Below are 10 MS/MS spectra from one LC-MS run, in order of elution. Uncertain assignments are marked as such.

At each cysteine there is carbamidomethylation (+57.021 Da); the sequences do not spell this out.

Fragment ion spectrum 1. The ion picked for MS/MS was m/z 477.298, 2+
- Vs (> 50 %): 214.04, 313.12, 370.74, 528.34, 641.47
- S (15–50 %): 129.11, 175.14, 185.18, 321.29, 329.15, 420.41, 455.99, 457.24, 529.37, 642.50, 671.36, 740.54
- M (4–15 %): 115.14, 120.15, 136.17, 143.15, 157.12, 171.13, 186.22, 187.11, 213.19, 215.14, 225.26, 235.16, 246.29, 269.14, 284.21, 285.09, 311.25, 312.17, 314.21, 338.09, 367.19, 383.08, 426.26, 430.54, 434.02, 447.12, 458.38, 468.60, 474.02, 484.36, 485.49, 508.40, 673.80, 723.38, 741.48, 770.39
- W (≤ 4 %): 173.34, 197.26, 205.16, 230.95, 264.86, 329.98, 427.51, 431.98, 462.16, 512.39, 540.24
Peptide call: [Carbamyl]-AVVLAKPGR
How sure: fairly confident, 90%
Annotated peaks: 115.14 b1+, 157.12 y1-H2O+, 175.14 y1+, 214.04 b2+, 285.09 a3+, 311.25 y3-H2O+, 312.17 y3-NH3+, 313.12 b3+, 321.29 y6++, 329.15 y3+, 370.74 y7++, 420.41 y8++, 426.26 b4+, 457.24 y4+, 458.38 y4+ isotope, 468.60 p-H2O++, 528.34 y5+, 529.37 y5+ isotope, 641.47 y6+, 642.50 y6+ isotope, 740.54 y7+, 741.48 y7+ isotope

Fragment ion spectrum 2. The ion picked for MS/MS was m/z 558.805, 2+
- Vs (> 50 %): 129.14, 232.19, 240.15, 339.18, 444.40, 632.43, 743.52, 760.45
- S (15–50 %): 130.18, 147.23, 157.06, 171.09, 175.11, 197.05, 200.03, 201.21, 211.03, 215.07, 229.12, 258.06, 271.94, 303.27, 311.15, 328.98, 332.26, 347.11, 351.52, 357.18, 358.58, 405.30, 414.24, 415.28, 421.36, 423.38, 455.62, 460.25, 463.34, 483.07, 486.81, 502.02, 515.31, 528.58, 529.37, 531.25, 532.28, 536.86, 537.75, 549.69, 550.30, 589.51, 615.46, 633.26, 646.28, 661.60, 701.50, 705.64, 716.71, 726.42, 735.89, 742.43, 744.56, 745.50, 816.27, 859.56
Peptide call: [Carbamyl]-LTVQTAQGQK
How sure: leaning, 80%
Annotated peaks: 129.14 a1+ or y1-H2O+, 147.23 y1+, 157.06 b1+, 240.15 b2-H2O+, 258.06 b2+, 332.26 y3+, 339.18 b3-H2O+, 357.18 b3+, 460.25 y4+, 531.25 y5+, 549.69 p-H2O++, 632.43 y6+, 633.26 y6+ isotope, 760.45 y7+, 859.56 y8+

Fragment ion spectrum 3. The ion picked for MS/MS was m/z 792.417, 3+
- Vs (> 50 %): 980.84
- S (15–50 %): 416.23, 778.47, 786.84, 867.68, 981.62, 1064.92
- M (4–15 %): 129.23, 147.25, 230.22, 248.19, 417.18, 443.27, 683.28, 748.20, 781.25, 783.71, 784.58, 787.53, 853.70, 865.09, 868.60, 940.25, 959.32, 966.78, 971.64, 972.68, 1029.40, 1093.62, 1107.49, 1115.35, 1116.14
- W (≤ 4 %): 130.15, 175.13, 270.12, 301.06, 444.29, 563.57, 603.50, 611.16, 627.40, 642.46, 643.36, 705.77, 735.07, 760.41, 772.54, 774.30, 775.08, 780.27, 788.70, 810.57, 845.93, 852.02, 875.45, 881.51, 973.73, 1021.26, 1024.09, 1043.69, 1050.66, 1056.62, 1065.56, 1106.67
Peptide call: [Carbamyl]-SIGLGRPGGRIEEEAPAPEPATK
How sure: leaning, 80%
Annotated peaks: 147.25 y1+, 248.19 y2+, 416.23 y4+, 417.18 y4+ isotope, 627.40 b6+, 642.46 y6+, 748.20 b14++, 781.25 b8+, 783.71 b15++, 867.68 b17++, 881.51 y9+, 972.68 y19-H2O++, 980.84 b19++, 1064.92 b21++, 1107.49 b11+

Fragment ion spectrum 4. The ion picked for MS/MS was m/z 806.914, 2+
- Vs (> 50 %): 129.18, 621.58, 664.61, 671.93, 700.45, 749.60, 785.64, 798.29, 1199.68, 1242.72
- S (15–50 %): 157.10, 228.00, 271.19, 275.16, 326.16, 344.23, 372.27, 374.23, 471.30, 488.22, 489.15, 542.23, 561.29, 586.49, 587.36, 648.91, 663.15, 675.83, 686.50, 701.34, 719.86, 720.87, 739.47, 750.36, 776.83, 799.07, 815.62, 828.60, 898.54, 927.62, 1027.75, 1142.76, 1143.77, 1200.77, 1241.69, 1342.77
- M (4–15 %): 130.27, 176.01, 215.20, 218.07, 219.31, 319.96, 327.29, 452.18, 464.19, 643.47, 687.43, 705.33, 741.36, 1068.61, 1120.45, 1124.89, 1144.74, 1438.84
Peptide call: [Carbamyl]-LNTPTDLDPNDVKK
How sure: fairly confident, 85%
Annotated peaks: 129.18 a1+ or y1-H2O+, 157.10 b1+, 271.19 b2+, 275.16 y2+, 344.23 a3+, 372.27 b3+, 374.23 y3+, 452.18 b4-NH3+, 471.30 y4-H2O+, 489.15 y4+, 542.23 a5+, 621.58 y11++, 671.93 y12++, 700.45 y6+, 701.34 y6+ isotope, 815.62 y7+, 1241.69 y11+, 1342.77 y12+

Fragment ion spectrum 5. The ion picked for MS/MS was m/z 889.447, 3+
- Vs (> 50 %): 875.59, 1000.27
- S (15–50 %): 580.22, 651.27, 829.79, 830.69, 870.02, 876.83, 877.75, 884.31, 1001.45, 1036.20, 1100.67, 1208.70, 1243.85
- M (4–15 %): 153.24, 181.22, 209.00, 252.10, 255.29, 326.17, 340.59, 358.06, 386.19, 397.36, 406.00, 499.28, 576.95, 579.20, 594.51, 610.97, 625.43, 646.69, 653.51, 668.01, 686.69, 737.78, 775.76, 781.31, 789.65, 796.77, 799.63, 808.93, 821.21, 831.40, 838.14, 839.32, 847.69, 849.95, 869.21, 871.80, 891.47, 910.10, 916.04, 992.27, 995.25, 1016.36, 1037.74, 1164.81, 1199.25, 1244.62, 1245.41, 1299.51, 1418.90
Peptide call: [Carbamyl]-HASEEAPQDGQLRDVVIIAQYQR
How sure: fairly confident, 85%
Annotated peaks: 153.24 a1+, 181.22 b1+, 252.10 b2+, 579.20 b5-H2O+, 594.51 y4+, 668.01 b18+++ or b6+, 737.78 y12++, 789.65 b14++, 839.32 b15++, 891.47 y7+, 1000.27 y17++, 1164.81 y20++, 1199.25 y21-H2O++, 1243.85 y22++

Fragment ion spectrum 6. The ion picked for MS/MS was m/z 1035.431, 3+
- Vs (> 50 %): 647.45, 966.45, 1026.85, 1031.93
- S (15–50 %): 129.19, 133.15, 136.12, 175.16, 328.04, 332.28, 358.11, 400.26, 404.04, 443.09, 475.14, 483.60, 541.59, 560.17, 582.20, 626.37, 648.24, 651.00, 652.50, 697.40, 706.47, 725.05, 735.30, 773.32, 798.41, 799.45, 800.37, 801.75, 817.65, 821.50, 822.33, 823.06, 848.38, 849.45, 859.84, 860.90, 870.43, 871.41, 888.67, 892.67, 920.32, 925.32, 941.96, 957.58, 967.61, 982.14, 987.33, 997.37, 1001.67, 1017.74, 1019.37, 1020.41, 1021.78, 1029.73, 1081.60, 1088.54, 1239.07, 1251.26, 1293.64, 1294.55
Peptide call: KYCTGDYLSYCGNLDPDDPATDQCFK as its M+1 isotope
How sure: confident, 98%
Annotated peaks: 129.19 y1-H2O+, 136.12 imm. Y, 582.20 y4+, 626.37 b10++, 647.45 y11++, 697.40 y5+, 706.47 b11++, 798.41 y6+, 848.38 b14++, 870.43 b7-H2O+, 966.45 y8+, 967.61 y8+ isotope, 1001.67 b8+, 1081.60 y9+, 1088.54 b9+, 1293.64 y11+, 1294.55 y11+ isotope

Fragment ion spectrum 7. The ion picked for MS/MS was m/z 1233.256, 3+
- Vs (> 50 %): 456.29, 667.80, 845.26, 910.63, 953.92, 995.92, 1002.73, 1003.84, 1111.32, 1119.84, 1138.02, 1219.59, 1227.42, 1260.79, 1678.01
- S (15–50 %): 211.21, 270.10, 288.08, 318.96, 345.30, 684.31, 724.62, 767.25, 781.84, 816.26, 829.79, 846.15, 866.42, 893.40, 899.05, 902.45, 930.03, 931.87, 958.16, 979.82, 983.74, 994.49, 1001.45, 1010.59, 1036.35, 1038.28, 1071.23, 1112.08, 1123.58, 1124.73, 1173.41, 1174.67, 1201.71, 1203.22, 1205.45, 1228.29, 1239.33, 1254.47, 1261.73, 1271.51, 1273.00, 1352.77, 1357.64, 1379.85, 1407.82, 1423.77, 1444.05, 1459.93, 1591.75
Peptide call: FDRVYGQQQVMAHQMSISMAQSYAQSGPNPALR as its M+1 isotope
How sure: fairly confident, 85%
Annotated peaks: 724.62 y7+, 845.26 b14++, 910.63 b15++, 953.92 b16++, 1010.59 y10+ or b17++, 1119.84 b19++, 1138.02 y21++, 1173.41 y22++, 1260.79 y12+, 1261.73 y12+ isotope, 1352.77 b11+, 1379.85 b24++, 1423.77 b12+, 1444.05 b25++, 1459.93 y14+, 1678.01 y16+

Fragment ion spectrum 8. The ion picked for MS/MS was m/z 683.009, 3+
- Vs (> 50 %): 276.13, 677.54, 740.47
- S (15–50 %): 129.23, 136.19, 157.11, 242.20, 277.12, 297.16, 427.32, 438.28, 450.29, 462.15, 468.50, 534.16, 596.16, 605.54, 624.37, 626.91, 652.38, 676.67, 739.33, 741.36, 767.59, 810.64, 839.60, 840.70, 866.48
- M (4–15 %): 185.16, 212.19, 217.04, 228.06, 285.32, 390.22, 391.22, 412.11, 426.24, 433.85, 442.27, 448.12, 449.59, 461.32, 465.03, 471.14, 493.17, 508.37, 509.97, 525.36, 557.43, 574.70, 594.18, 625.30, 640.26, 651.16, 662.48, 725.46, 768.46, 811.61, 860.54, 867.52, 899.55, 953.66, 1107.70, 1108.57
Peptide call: GVANPAEQVLQTVDYAN[Deamidated]TR
How sure: tentative, 50%
Lower-ranked matches: GVAN[Deamidated]PAEQVLQTVDYANTR (tentative, 40%)
The fragments leave the site open.
Annotated peaks (best match): 129.23 a2+, 136.19 imm. Y, 157.11 b2+ or y1-H2O+, 228.06 b3+, 276.13 y2+, 433.85 b9++, 462.15 y4+, 740.47 y6+, 741.36 y6+ isotope, 767.59 b8+, 768.46 b8+ isotope, 839.60 y7+, 866.48 b9+, 867.52 b9+ isotope, 1107.70 b11+, 1108.57 b11+ isotope

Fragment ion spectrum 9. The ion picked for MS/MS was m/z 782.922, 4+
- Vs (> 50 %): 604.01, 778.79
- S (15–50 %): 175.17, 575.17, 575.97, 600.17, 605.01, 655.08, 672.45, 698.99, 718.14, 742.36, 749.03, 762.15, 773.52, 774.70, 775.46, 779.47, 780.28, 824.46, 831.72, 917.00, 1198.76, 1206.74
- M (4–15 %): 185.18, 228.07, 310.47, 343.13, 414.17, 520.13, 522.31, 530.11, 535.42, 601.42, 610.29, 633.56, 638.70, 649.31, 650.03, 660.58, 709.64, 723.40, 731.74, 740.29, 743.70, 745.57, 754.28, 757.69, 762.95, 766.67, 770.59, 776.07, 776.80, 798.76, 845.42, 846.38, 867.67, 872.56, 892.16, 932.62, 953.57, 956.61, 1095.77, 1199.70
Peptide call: [Carbamyl]-AIVEAGRTDIEVVAINDLGPVETNAHLLR
How sure: tentative, 50%
Annotated peaks: 175.17 y1+, 228.07 b2+, 535.42 b10++, 600.17 b11++, 604.01 y11++, 660.58 y12++, 698.99 b13++, 718.14 y13++, 723.40 y6+, 740.29 b7+, 774.70 y14++, 778.79 p-H2O++++, 824.46 y7+, 831.72 y15++, 892.16 y25+++, 917.00 y17++, 953.57 y8+, 956.61 b9+, 1198.76 b11+, 1199.70 b11+ isotope, 1206.74 y11+

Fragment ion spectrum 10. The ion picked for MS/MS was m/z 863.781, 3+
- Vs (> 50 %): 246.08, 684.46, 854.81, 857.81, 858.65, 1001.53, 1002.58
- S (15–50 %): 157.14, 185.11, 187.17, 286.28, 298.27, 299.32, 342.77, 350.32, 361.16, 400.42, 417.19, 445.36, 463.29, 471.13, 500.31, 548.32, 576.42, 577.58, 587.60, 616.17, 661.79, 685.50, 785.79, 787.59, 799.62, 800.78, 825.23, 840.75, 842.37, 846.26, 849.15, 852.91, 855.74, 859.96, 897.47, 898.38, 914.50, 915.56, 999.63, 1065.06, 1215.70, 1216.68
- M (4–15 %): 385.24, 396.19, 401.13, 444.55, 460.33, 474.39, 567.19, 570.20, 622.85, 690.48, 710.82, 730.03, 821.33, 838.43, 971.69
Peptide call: ALLFM[Oxidation]PNALTDGIDVSDDPLIDAR as its M+1 isotope
How sure: leaning, 70%
Lower-ranked matches: ALLFM[Oxidation]PN[Deamidated]ALTDGIDVSDDPLIDAR (doubtful, 20%)
Deamidation and a 13C precursor both add about 1 Da.
Annotated peaks (best match): 157.14 a2+ or y1-H2O+, 185.11 b2+, 246.08 y2+, 298.27 b3+, 342.77 y6++, 361.16 y3+, 400.42 y7++, 445.36 b4+, 474.39 y4+, 587.60 y5+, 684.46 y6+, 685.50 y6+ isotope, 799.62 y7+, 849.15 y16-H2O++, 897.47 y8-NH3+, 898.38 y8-NH3+ isotope, 914.50 y8+, 915.56 y8+ isotope, 1001.53 y9+, 1002.58 y9+ isotope, 1215.70 y11+, 1216.68 y11+ isotope

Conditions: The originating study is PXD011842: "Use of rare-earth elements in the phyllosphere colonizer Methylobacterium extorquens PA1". Sample source (organism): Methylorubrum extorquens PA1. The sample: strain: PA1; material: bacterial cells; setting: in planta (Arabidopsis thaliana phyllosphere). The protease used was trypsin. Fragment spectra were generated by HCD and measured on Orbitrap Fusion. MS2 resolution: low (0.5 m/z tolerance).